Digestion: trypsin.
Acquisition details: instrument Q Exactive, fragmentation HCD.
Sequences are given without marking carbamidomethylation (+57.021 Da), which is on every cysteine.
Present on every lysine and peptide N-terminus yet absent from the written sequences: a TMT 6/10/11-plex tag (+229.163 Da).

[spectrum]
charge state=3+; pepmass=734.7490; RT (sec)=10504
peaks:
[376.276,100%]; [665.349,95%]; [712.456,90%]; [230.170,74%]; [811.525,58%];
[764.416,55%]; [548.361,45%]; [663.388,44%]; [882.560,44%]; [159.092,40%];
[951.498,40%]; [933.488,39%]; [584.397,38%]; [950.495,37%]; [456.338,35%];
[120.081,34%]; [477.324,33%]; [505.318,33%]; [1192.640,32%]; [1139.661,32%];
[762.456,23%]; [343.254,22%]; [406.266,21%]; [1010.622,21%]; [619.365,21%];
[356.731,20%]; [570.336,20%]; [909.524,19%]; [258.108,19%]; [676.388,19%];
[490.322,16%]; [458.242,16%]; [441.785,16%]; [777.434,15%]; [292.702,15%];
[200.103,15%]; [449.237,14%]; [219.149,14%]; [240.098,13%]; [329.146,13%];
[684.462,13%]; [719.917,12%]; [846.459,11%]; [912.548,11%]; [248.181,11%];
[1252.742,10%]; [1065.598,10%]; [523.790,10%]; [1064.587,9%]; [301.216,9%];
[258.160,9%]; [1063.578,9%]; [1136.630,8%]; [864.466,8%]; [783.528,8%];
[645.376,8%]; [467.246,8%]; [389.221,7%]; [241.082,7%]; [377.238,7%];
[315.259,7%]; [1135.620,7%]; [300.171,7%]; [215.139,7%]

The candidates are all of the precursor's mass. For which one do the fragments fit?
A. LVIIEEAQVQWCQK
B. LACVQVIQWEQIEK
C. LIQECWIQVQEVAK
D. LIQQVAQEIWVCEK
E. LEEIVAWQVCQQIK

D; LIQQVAQEIWVCEK.

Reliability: 0.99
Assignments: W immonium at 159.092; AQ internal at 200.103; whole tag at 230.170; QE-H2O internal at 240.098; QE internal at 258.108; IW internal at 300.171; a(1) at 315.259; AQE internal at 329.146; b(1) at 343.254; y(1) at 376.276; b(2) at 456.338; y(2) at 505.318; b(3) at 584.397; y(3) at 665.349; a(4) at 684.462; b(4) at 712.456; y(4) at 764.416; a(5) at 783.528; b(5) at 811.525; b(6) at 882.560; y(5) at 950.495; y(5) 13C at 951.498; b(7) at 1010.622; y(6) at 1063.578; y(6) 13C at 1064.587; y(6) 13C2 at 1065.598; b(8) at 1139.661; b(9) at 1252.742